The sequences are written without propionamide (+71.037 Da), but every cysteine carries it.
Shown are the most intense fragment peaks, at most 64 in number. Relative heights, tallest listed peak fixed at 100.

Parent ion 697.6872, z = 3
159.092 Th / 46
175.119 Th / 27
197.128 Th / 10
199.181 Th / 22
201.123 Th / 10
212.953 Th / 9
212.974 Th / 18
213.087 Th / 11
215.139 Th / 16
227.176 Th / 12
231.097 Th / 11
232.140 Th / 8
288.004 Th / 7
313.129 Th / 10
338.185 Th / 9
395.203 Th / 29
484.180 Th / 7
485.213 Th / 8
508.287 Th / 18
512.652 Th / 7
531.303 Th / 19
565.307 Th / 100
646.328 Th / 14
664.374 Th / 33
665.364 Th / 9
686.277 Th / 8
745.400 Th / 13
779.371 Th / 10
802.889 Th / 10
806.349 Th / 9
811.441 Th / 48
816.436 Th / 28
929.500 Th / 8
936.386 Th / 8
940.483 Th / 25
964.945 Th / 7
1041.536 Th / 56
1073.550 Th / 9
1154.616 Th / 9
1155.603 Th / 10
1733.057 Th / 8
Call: GSWTAGYTLITEFVGLGYR (99%)
Mods: none
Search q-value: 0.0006
Residues whose order the peaks leave open: G1-L9
Peak identities: 565.307 y5; 1041.536 y9; 811.441 y7; 159.092 imm W; 664.374 y6; 395.203 y3; 175.119 y1; 940.483 y8; 199.181 int(LI-28); 508.287 y4; 215.139 int(TL); 227.176 int(LI); 231.097 int(TE); 213.087 int(TE-18); 313.129 b3-18; 197.128 int(TL-18); 1154.616 y10; 338.185 y2; 806.349 b8-18; 485.213 b5-18

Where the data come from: The sample material stems from Bos taurus. Enzyme used for proteolysis: trypsin. Acquired on Q Exactive HF.